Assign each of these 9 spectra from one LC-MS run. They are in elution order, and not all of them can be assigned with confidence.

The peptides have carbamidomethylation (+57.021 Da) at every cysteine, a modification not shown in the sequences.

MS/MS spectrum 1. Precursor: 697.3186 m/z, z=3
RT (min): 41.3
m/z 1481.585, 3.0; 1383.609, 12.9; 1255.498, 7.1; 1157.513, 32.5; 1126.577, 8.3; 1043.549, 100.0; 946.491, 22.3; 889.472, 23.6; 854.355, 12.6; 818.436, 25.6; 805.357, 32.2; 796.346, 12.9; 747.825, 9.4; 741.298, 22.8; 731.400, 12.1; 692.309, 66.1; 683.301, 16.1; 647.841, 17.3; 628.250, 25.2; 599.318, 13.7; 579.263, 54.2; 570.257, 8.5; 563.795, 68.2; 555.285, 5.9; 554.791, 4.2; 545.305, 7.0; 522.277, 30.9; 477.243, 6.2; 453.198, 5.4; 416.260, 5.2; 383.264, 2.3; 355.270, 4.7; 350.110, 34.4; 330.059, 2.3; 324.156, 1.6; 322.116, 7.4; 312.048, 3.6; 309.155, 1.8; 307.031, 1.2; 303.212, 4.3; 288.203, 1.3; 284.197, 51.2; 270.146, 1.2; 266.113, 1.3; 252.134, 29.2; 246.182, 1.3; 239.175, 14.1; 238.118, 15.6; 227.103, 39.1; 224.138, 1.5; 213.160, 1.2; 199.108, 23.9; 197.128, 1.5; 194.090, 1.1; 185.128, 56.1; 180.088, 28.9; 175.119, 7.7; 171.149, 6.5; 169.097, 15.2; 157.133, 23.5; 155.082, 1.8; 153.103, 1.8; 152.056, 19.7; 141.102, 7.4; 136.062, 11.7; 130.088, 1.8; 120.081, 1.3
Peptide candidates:
  ALVVPEPEPDSDS(+79.97)NQERK	low
  ALVVPEPEPDS(+79.97)DSNQERK	very low
The peaks do not settle the modification site.
Peaks accounted for for the first candidate:
m/z 130.088: y1-NH3
m/z 157.133: a2
m/z 185.128: b2
m/z 284.197: b3
m/z 303.212: y2
m/z 324.156: int(PEP)
m/z 355.270: a4
m/z 383.264: b4
m/z 453.198: int(PEPE)
m/z 579.263: y10-H3PO4++
m/z 628.250: y10++
m/z 692.309: y12-H3PO4++
m/z 741.298: y12++
m/z 805.357: y14-H3PO4++
m/z 1157.513: y10-H3PO4
m/z 1255.498: y10
m/z 1383.609: y12-H3PO4
m/z 1481.585: y12

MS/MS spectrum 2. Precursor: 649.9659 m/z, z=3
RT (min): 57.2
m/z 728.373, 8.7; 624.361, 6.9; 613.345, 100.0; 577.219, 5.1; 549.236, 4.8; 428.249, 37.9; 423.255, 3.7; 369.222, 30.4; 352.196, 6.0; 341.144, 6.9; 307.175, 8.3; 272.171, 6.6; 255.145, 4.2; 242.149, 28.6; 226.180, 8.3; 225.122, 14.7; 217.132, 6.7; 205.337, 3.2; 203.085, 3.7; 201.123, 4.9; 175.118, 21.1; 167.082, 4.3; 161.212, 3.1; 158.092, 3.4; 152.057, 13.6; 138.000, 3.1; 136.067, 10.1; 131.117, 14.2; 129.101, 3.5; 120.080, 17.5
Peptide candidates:
  LQPSSS(+79.97)PENSLDPFPPR	low
  LQPSSSPENS(+79.97)LDPFPPR	very low
  LQPSS(+79.97)SPENSLDPFPPR	very low
  LQPS(+79.97)SSPENSLDPFPPR	very low
The peaks do not settle the modification site.
Peaks accounted for for the first candidate:
m/z 120.080: imm(F)
m/z 158.092: y1-NH3
m/z 175.118: y1
m/z 201.123: int(SL)
m/z 225.122: b2-NH3
m/z 242.149: b2
m/z 255.145: y2-NH3
m/z 272.171: y2
m/z 307.175: y5++
m/z 341.144: int(PEN)
m/z 352.196: y3-NH3
m/z 369.222: y3
m/z 613.345: y5
m/z 728.373: y6

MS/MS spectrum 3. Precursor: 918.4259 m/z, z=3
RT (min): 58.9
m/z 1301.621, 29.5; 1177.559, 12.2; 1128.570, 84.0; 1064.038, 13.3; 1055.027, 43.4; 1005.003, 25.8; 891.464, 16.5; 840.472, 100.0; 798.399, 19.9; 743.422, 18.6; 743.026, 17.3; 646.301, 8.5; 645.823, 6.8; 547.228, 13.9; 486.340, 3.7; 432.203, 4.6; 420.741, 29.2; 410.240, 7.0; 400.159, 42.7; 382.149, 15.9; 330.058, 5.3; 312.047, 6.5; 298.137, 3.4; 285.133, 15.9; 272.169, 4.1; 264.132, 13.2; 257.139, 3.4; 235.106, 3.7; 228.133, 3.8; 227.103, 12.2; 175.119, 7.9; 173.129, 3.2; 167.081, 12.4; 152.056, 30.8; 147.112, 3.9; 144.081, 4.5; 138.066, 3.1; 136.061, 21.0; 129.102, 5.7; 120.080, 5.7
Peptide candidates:
  DFHFVYRPLDGGGGGGGGS(+79.97)PPCLVVR	high
Calculated mass: 2752.2581 Da
Peaks accounted for:
m/z 120.080: imm(F)
m/z 175.119: y1
m/z 235.106: a2
m/z 257.139: int(FH-CO)
m/z 285.133: int(FH)
m/z 382.149: b3-H2O
m/z 400.159: b3
m/z 420.741: y7++
m/z 432.203: int(FHF)
m/z 486.340: y4
m/z 547.228: b4
m/z 645.823: b10++
m/z 646.301: b5
m/z 743.422: y6
m/z 840.472: y7
m/z 1055.027: y22-H3PO4++
m/z 1128.570: y23-H3PO4++
m/z 1177.559: y23++

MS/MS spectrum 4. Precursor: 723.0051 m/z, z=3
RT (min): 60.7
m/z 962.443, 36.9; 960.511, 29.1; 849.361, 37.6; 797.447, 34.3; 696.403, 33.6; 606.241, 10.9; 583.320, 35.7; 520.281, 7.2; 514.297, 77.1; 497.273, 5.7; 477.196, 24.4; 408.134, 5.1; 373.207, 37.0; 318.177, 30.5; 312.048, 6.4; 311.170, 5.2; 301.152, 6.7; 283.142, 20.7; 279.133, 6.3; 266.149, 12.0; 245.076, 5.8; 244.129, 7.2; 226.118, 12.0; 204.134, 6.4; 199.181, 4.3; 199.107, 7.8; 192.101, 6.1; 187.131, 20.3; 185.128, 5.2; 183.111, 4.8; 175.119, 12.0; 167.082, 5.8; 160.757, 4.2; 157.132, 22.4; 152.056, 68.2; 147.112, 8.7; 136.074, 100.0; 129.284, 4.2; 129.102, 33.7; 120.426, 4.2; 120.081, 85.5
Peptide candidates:
  DKPTYDEIFYTLS(+79.97)PVNGK	very high
Calculated mass: 2165.9922 Da
Peaks accounted for:
m/z 120.081: imm(F)
m/z 129.102: y1-H2O
m/z 136.074: imm(Y)
m/z 147.112: y1
m/z 199.107: int(PT)
m/z 204.134: y2
m/z 226.118: b2-H2O
m/z 244.129: b2
m/z 245.076: int(DE)
m/z 301.152: y3-NH3
m/z 311.170: int(PVN)
m/z 318.177: y3
m/z 477.196: int(PTYD)
m/z 497.273: y5-NH3
m/z 514.297: y5
m/z 583.320: y6-H3PO4
m/z 606.241: int(PTYDE)
m/z 696.403: y7-H3PO4
m/z 797.447: y8-H3PO4
m/z 849.361: b7
m/z 960.511: y9-H3PO4
m/z 962.443: b8

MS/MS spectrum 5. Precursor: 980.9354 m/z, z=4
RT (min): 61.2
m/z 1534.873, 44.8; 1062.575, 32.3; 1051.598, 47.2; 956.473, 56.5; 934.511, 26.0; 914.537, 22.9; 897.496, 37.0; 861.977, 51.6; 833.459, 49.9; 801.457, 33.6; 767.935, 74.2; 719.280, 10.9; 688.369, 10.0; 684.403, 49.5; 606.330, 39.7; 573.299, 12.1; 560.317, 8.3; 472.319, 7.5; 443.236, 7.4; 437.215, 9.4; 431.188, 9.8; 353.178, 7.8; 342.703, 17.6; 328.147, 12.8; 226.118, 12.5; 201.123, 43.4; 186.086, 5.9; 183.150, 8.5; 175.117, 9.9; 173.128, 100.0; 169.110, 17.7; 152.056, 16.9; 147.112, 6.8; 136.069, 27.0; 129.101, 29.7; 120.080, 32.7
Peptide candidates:
  TVSSDGCS(+79.97)T(+79.97)PSREEGGCSLASTPATTLHLLQLSGQR	very low
  TVSS(+79.97)DGCST(+79.97)PSREEGGCSLASTPATTLHLLQLSGQR	very low
  TVSSDGCST(+79.97)PS(+79.97)REEGGCSLASTPATTLHLLQLSGQR	very low
  TVS(+79.97)SDGCST(+79.97)PSREEGGCSLASTPATTLHLLQLSGQR	very low
The peaks do not settle the modification site.
Peaks accounted for for the first candidate:
m/z 173.128: a2
m/z 175.117: y1
m/z 186.086: int(GQ)
m/z 201.123: b2
m/z 560.317: y5
m/z 688.369: y6
m/z 767.935: y14++
m/z 801.457: y7
m/z 861.977: y16++
m/z 897.496: y17++
m/z 914.537: y8
m/z 1051.598: y9
m/z 1534.873: y14

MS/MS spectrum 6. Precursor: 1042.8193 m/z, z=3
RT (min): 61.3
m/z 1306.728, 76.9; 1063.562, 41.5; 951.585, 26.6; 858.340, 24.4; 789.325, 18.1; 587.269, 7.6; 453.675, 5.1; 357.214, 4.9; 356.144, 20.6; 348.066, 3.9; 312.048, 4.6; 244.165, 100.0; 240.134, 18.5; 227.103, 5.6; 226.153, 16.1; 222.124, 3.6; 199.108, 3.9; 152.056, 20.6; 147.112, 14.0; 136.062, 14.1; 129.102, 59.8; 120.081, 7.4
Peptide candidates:
  KLDDDSDS(+79.97)PSFFEEKPEEPVVLALDPK	moderate
  KLDDDSDSPS(+79.97)FFEEKPEEPVVLALDPK	very low
The peaks do not settle the modification site.
Peaks accounted for for the first candidate:
m/z 120.081: imm(F)
m/z 129.102: y1-H2O
m/z 147.112: y1
m/z 199.108: int(PE-CO)
m/z 226.153: y2-H2O
m/z 227.103: int(PE)
m/z 244.165: y2
m/z 356.144: int(PEE)
m/z 357.214: b3
m/z 587.269: b5
m/z 789.325: b7
m/z 858.340: b8-H3PO4
m/z 951.585: y9
m/z 1306.728: y12

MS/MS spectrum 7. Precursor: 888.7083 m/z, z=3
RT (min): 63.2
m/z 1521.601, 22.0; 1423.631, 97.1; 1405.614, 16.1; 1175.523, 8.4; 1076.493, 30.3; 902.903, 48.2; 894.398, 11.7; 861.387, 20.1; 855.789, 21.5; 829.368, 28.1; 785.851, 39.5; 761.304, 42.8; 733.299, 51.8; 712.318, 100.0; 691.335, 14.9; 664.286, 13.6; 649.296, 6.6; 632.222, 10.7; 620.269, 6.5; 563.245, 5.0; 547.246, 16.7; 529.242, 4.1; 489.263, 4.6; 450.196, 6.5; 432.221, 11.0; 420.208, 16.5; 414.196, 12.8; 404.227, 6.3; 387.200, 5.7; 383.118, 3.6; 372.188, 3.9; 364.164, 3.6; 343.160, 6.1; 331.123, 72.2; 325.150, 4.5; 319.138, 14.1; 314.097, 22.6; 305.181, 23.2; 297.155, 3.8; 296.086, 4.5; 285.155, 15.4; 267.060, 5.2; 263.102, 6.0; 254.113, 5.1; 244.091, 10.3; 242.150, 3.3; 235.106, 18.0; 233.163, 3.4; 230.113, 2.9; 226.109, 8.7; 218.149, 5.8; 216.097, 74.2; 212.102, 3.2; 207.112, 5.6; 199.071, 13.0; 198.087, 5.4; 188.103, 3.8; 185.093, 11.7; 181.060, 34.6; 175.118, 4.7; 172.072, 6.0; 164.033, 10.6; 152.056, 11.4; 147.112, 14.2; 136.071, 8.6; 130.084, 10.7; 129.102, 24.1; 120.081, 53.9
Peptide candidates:
  SQDFGNLFSFPSYSQKS(+79.97)EDDSAK	very high
Calculated mass: 2663.1065 Da
Peaks accounted for:
m/z 120.081: imm(F)
m/z 129.102: y1-H2O
m/z 130.084: y1-NH3
m/z 147.112: y1
m/z 172.072: int(GN)
m/z 185.093: int(PS)
m/z 188.103: a2
m/z 198.087: b2-H2O
m/z 199.071: b2-NH3
m/z 207.112: int(FS-CO)
m/z 216.097: b2
m/z 218.149: y2
m/z 235.106: int(FS)
m/z 244.091: int(QD)
m/z 263.102: int(DF)
m/z 285.155: int(GNL)
m/z 305.181: y3
m/z 314.097: b3-NH3
m/z 319.138: int(FGN)
m/z 331.123: b3
m/z 420.208: y4
m/z 432.221: int(FGNL)
m/z 563.245: int(PSYSQ)
m/z 620.269: y11-H3PO4++
m/z 632.222: b6-NH3
m/z 691.335: int(PSYSQK)
m/z 712.318: y13-H3PO4++
m/z 733.299: y7-H3PO4
m/z 761.304: y13++
m/z 785.851: y14-H3PO4++
m/z 829.368: y15-H3PO4++
m/z 861.387: y8-H3PO4
m/z 902.903: y16-H3PO4++
m/z 1076.493: y10-H3PO4
m/z 1423.631: y13-H3PO4
m/z 1521.601: y13

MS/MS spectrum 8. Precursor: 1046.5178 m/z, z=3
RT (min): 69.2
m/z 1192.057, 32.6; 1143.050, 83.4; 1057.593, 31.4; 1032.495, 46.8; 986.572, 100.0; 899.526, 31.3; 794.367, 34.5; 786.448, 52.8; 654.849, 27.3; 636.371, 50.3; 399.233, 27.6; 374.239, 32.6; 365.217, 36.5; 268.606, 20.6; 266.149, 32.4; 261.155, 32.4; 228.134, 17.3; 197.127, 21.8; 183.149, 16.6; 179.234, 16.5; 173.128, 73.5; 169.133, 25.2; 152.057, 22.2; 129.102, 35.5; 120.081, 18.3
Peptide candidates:
  TVPPAVTGITFLSGGQS(+79.97)EEEASINLNAINK	very low
  T(+79.97)VPPAVTGITFLSGGQSEEEASINLNAINK	very low
  TVPPAVTGITFLS(+79.97)GGQSEEEASINLNAINK	very low
  TVPPAVT(+79.97)GITFLSGGQSEEEASINLNAINK	very low
The peaks do not settle the modification site.
Peaks accounted for for the first candidate:
m/z 120.081: imm(F)
m/z 129.102: y1-H2O
m/z 169.133: int(VP-CO)
m/z 173.128: a2
m/z 197.127: int(VP)
m/z 228.134: int(IN)
m/z 261.155: y2
m/z 266.149: int(PPA)
m/z 365.217: int(VPPA)
m/z 374.239: y3
m/z 786.448: y7
m/z 899.526: y8
m/z 986.572: y9
m/z 1057.593: y10

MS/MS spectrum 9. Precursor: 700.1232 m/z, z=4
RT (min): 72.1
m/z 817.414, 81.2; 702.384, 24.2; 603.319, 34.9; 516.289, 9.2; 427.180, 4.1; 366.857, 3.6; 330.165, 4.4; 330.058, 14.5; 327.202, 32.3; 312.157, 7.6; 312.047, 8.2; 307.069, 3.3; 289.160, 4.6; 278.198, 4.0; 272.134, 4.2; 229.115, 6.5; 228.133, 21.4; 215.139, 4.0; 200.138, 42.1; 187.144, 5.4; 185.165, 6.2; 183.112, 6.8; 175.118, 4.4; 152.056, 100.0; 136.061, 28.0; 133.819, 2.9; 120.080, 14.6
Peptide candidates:
  NLVLTGFSHIDLIDLDTIDVSNLNR	high
Calculated mass: 2796.4658 Da
Peaks accounted for:
m/z 120.080: imm(F)
m/z 175.118: y1
m/z 187.144: int(LT-CO)
m/z 200.138: a2
m/z 215.139: int(LT)
m/z 228.133: b2
m/z 272.134: y2-NH3
m/z 289.160: y2
m/z 327.202: b3
m/z 330.165: int(LDT)
m/z 516.289: y4
m/z 603.319: y5
m/z 702.384: y6
m/z 817.414: y7

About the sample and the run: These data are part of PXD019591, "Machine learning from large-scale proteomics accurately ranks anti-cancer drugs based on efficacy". The sample under study is from Homo sapiens. Recorded for this sample: material: cancer cell line. Proteins were cut into peptides with trypsin. Recorded on Q Exactive Plus.